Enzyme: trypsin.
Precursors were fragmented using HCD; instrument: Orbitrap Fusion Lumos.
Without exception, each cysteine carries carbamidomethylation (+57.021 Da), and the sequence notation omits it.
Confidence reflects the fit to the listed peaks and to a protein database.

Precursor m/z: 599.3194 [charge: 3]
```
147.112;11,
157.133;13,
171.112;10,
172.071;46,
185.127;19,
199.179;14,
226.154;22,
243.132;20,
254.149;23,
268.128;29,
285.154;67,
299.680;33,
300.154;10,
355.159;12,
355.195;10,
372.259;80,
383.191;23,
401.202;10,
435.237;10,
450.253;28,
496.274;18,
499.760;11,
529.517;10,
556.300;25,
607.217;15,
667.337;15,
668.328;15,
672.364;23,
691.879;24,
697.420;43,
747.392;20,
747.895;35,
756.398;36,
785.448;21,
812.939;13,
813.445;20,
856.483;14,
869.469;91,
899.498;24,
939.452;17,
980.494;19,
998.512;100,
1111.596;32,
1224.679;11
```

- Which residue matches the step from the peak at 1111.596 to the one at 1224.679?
  The distance between the peaks is 113.083, which fits the residue mass of leucine or isoleucine (L/I), 113.084.

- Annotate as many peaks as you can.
  147.11 y_1, 171.11 GL internal, 172.07 b_2, 226.15 PK internal, 243.13 LE internal, 268.13 b_3-NH3, 285.15 b_3, 299.68 y_5 2+, 300.15 GLE internal, 355.20 EPK internal, 372.26 y_3, 401.20 LEGT internal, 435.24 y_8 2+, 499.76 y_9 2+, 556.30 y_10 2+, 667.34 b_7-H2O, 668.33 b_7-NH3, 691.88 y_13 2+, 697.42 y_6, 747.39 y_14-H2O 2+, 747.90 y_14-H2O 2+ isotope, 756.40 y_14 2+, 812.94 y_15 2+, 813.45 y_15 2+ isotope, 869.47 y_8, 980.49 y_9-H2O, 998.51 y_9, 1111.60 y_10, 1224.68 y_11

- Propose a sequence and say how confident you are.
  NGLEGTLIEGDVPEPKK - confident

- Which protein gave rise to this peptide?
  RNA polymerase-binding protein RbpA (rbpA, A0QZ11), residues 58 to 74.

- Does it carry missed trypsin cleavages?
  Uncut after K16; total 1.

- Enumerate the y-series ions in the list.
  y1, y3, y5, y6, y8, y9, y10, y11, y13, y14 and y15.